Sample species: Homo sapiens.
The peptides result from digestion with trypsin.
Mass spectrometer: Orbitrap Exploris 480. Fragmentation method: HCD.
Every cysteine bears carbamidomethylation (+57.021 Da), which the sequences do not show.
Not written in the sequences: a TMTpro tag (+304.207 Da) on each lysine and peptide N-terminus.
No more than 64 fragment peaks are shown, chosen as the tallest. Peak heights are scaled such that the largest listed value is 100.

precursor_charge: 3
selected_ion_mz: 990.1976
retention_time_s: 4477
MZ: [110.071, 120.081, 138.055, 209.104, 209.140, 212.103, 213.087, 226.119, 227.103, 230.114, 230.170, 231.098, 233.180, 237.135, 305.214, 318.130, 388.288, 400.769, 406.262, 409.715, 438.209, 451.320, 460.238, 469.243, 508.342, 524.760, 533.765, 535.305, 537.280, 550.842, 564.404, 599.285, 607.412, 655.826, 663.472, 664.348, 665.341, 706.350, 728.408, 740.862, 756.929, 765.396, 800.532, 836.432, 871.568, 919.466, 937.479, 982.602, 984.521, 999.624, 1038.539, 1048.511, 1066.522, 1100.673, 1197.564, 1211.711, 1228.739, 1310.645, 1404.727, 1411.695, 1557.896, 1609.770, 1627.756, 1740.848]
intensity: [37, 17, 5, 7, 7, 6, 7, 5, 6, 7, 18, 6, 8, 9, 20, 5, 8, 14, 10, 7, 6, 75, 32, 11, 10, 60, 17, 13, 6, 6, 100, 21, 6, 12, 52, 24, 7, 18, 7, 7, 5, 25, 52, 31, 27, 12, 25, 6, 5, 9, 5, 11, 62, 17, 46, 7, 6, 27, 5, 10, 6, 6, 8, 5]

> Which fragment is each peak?
451.320 is y1 +K; 564.404 is y2 +I; 663.472 is y3 +V; 800.532 is y4 +H; 400.769 is y4^2; 871.568 is y5 +A; 999.624 is y6 +Q; 1100.673 is y7 +T; 550.842 is y7^2; 1228.739 is y8 +Q; 1557.896 is y11 +SEL; 406.262 is b1 +T; 535.305 is b2 +E; 664.348 is b3 +E; 765.396 is b4 +T; 836.432 is b5 +A; 937.479 is b6 +T; 1066.522 is b7 +E; 1197.564 is b8 +M; 1310.645 is b9 +L; 1411.695 is b10 +T; 1627.756 is b12 +SE; 1740.848 is b13 +L; 982.602 is y6-17; 1211.711 is y8-17; 919.466 is b6-18; 1048.511 is b7-18; 1609.770 is b12-18; 984.521 is p-17^3; 209.104 is AH internal; 209.140 is HV-28 internal; 212.103 is QT-18 internal; 213.087 is ET-18 internal; 230.114 is QT internal; 231.098 is ET internal; 237.135 is HV internal; 318.130 is TSE internal; 438.209 is TQAH internal; 110.071 is imm(H); 305.214 is cleaved tag

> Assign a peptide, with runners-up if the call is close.
TEETATEMLTSELQTQAHVIK [0.99]

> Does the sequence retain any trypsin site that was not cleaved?
No missed sites.

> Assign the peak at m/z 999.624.
The peak at m/z 999.624 is y6: the last 6 residues (QAHVIK), charge 1+.